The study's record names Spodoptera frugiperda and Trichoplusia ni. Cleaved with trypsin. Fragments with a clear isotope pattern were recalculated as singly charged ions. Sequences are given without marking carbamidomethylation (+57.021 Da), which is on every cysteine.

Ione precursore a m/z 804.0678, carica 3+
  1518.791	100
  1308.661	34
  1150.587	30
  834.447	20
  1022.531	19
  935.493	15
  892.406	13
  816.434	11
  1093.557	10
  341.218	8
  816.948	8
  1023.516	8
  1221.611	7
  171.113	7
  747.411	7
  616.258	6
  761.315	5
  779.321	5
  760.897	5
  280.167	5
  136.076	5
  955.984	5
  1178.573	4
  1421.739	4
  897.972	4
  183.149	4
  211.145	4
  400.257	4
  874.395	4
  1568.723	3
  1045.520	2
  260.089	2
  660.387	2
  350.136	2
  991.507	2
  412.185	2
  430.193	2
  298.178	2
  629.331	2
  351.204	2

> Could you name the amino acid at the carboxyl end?
K, lysine.

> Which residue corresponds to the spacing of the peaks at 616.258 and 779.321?
The observed gap, 163.063, agrees with the residue mass of tyrosine (Y), 163.063.

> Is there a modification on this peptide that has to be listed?
None to report.

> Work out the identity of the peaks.
m/z 136.076: immonium Y
m/z 171.113: b2
m/z 183.149: internal LP-CO
m/z 211.145: internal LP
m/z 260.089: internal SGD
m/z 280.167: internal PLS-H2O
m/z 298.178: internal PLS
m/z 341.218: y3
m/z 350.136: internal ADY
m/z 412.185: b5-H2O
m/z 430.193: b5
m/z 616.258: b7
m/z 660.387: y5
m/z 747.411: y6
m/z 761.315: b8-H2O
m/z 779.321: b8
m/z 816.434: y16^2+
m/z 834.447: y7
m/z 874.395: b9-H2O
m/z 892.406: b9
m/z 897.972: y17^2+
m/z 935.493: y8
m/z 1022.531: y9
m/z 1093.557: y10
m/z 1150.587: y11
m/z 1221.611: y12
m/z 1308.661: y13
m/z 1421.739: y14
m/z 1518.791: y15

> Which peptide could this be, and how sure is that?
{"LGSGDADYLPLSAGASTSSYRPPK": "99%"}

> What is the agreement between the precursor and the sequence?
The m/z calculates to 804.0677, so the error is +0.1 ppm.

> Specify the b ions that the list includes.
b2, b5, b7, b8 and b9.

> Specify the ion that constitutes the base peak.
m/z 1518.791, ion y15, the last 15 residues (PLSAGASTSSYRPPK), charge 1+.

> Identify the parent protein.
Uncharacterized protein LOC113505434 isoform X1 (LOC113505434, A0A7E5WSY4, Trichoplusia ni), residues 127 to 150.